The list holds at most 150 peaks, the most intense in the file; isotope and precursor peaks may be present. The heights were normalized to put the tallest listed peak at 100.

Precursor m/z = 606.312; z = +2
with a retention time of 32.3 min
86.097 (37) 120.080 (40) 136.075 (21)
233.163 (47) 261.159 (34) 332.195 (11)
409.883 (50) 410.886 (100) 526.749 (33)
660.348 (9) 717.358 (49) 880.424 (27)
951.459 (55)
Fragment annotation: immonium L/I (86.097), immonium F (120.080), immonium Y (136.075), a2+ (233.163), b2+ (261.159), b3+ (332.195), y7+ (717.358), y8+ (880.424), y9+ (951.459)
Call: LFAYGGVNQSR - probable
Modified residues: none; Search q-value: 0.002

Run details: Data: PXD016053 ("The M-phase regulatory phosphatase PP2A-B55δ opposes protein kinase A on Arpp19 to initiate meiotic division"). The material is from Xenopus laevis. The enzyme used for digestion was trypsin. Instrument | Q Exactive Plus.